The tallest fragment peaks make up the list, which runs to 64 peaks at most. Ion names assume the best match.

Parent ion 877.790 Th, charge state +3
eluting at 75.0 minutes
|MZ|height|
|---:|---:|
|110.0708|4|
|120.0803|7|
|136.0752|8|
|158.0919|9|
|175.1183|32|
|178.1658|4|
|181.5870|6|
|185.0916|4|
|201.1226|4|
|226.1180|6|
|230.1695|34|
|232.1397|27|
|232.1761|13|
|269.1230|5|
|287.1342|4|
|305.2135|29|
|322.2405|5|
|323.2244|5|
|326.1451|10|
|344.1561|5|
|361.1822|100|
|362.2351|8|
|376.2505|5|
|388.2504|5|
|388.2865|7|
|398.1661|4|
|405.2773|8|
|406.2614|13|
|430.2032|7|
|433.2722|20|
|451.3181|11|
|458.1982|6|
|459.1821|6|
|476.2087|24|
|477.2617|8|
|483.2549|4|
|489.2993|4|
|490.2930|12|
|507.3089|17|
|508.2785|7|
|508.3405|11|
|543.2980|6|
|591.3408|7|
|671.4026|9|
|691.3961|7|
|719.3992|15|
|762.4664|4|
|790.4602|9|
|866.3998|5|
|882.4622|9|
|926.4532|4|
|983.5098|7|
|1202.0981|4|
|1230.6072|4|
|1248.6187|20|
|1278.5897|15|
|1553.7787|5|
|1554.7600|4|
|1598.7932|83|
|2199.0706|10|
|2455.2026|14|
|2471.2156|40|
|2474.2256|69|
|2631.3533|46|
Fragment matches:
mz,ion
120.0803,imm. F
136.0752,imm. Y
305.2135,tag ion
405.2773,a1
433.2722,b1
451.3181,y1
490.2930,b2
508.3405,y2
543.2980,y6 2+
591.3408,b3
671.4026,y3
719.3992,b4
882.4622,b5
983.5098,b6
2199.0706,y16
2631.3533,p
Matches:
- (+304.21)-QGTQYTFSSIEREEYGK(+304.21) | very high, 99%
PTMs: a TMTpro tag on the N-terminus and a TMTpro tag on K17
Elemental formula: C104[13C]14H181N25[15N]4O38
Theoretical neutral mass: 2630.3473 Da
Intensity explained: 24%
Backbone bonds with an ion: 10 of 16
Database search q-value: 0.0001
From protein: FACT complex subunit SSRP1 (Ssrp1, Q08943)
Protein positions: 397-413

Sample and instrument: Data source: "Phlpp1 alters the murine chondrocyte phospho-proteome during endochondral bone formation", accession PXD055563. The sample analysed here came from Mus musculus. The sample: material: chondrocytes; extract: total protein (unenriched); fraction: 12. The protease here was trypsin. The experiment used Orbitrap Fusion Lumos as its mass spectrometer.